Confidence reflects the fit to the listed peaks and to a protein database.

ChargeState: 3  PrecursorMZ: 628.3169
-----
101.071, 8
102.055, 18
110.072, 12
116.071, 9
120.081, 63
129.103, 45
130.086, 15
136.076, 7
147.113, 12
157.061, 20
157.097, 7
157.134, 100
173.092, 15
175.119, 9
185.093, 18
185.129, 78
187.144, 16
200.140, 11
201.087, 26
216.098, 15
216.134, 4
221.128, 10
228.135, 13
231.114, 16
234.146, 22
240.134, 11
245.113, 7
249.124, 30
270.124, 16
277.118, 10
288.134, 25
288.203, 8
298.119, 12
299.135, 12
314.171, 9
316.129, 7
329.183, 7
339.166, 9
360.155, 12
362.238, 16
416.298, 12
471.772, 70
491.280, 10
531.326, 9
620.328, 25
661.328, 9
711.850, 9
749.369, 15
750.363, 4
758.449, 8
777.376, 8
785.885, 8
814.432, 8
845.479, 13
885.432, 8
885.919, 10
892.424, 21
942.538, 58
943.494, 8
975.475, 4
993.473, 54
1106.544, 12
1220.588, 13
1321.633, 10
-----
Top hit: IAEFTTNLTE[Methyl]EEEKSK
Estimated confidence: good, 85%
Other contenders: anything else (speculative, 15%)
PTMs: methylation on E10 | Elemental formula: C81H131N19O32 | Calculated mass: 1881.9208 Da | Precursor mass error: +4.3 ppm | Explained intensity: 63% | Cleavages seen: 15 of 15 | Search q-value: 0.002 | From protein: Myosin-9 (MYH9, P35579) | Neutral mass: 1881.929 Da | Order taken from the database: none
Fragment matches: 157.134 a2; 185.129 b2; 120.081 F immonium; 993.473 y8; 129.103 y1-H2O; 249.124 internal FT; 201.087 internal AE; 620.328 y5; 234.146 y2; 892.424 y7; 102.055 E immonium; 231.114 internal FT-H2O; 362.238 y3; 749.369 y6; 130.086 y1-NH3; 216.098 internal TN; 173.092 internal AE-CO; 228.135 internal NL; 1220.588 y10; 147.113 y1; 1106.544 y9; 200.140 internal NL-CO; 221.128 internal FT-CO; 491.280 y4; 1321.633 y11; 277.118 internal EF; 711.850 y12^2+; 661.328 y11^2+; 314.171 b3; 777.376 b7; 885.432 y15^2+; 245.113 internal TE[Methyl]; 329.183 internal TNL; 975.475 y8-H2O; 216.134 y2-H2O

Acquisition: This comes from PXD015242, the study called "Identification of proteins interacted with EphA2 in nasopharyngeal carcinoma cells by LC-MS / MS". The sample was obtained from Homo sapiens. Sample conditions: strain: 5-8F nasopharyngeal carcinoma cell line; material: cell lysate; health: nasopharyngeal carcinoma; extract: anti-EphA2 co-immunoprecipitate, SDS-PAGE in-gel tryptic digest. The peptides result from digestion with trypsin. MS/MS on Q Exactive, fragmentation by HCD.